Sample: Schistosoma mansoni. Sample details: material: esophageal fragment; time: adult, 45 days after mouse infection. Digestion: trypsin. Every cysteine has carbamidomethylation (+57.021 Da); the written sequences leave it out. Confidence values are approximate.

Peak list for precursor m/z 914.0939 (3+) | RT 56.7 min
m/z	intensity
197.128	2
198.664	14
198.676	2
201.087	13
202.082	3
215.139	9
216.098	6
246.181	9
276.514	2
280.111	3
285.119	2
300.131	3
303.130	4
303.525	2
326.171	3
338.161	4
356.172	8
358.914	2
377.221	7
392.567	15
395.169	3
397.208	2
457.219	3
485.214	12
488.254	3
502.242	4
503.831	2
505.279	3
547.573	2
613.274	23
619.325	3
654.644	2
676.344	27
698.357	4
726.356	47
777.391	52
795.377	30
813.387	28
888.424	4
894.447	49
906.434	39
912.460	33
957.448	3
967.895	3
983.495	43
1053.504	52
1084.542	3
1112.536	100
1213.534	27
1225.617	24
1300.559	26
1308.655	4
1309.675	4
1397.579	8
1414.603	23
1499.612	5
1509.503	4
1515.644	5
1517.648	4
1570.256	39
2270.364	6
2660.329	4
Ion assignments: internal IT-H2O 197.128; internal AE 201.087; internal NS 202.082; internal IT 215.139; internal TN 216.098; y2 246.181; internal TNS-H2O 285.119; internal GNQ 300.131; internal TNS 303.130; b3-H2O 338.161; b3 356.172; y3 377.221; internal HEQ 395.169; a4 457.219; b4 485.214; y4-NH3 488.254; y4 505.279; b5 613.274; y5 619.325; y6 676.344; a6 698.357; b6 726.356; y7 777.391; b7-H2O 795.377; b7 813.387; y8-H2O 888.424; b8-H2O 894.447; y8 906.434; b8 912.460; b9 983.495; y9 1053.504; a10 1084.542; b10 1112.536; y10 1213.534; b11 1225.617; y11 1300.559; b12-H2O 1308.655; y12-NH3 1397.579; y12 1414.603; y13 1515.644
Proposed sequence: AFHEQLSVAEITNSCFETGNQMVK
Estimated probability: 0.99
Formula: C117H182N32O40S2
Calculated mass: 2739.2633 Da
Precursor mass error: -1.2 ppm
From protein: Tubulin alpha chain (Q26444)
Residues: 281-304
Organism: Schistosoma mansoni
Precursor neutral mass: 2739.260 Da